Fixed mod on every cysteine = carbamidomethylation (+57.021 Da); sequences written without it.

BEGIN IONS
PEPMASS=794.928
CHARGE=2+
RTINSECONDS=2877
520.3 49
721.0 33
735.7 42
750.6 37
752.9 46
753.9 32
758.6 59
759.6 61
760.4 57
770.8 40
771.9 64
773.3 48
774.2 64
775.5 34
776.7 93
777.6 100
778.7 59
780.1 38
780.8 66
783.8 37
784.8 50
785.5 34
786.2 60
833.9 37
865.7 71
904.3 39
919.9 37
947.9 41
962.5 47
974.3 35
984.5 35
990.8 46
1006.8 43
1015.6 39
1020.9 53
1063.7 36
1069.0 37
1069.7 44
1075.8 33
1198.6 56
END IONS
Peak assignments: y4 at 520.3; y8 at 962.5; y9 +L at 1075.8; b10 at 1069.7; b11 +E at 1198.6; parent-H2O++ at 786.2
Matches:
- DTIAILESLLEESR [strong]
Theoretical neutral mass: 1587.8356 Da | Bonds covered: 4 of 13 | Source protein: Phosphomannomutase (LINF_360026300, A0A6L0XRY5) | Position in protein: 234-247 | Organism: Leishmania infantum | Observed mass: 1587.841 Da

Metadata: Sample: Leishmania infantum. Affinity purification–mass spectrometry was used to define the interactomes of the Cullin-1-RING ligase components SKP1 and CUL1 in Leishmania infantum promastigotes. Lines expressing endogenously tagged 3xmyc-mCherry::SKP1 or 3xmyc-mCherry::CUL1 (three replicates each) were immunoprecipitated with anti-myc beads and compared to the untagged parental Cas9 T7 line (two replicates) as a negative control. Sample conditions: material: promastigote cells; genotype: parental Cas9 T7 (untagged control); treatment: anti-myc pull-down, no bait (control); extract: anti-myc immunoprecipitate, on-bead tryptic digest. Protein digestion was performed with trypsin. Spectra were acquired by CID fragmentation; the instrument was LTQ Orbitrap Velos. Fragment tolerance: 0.5 m/z.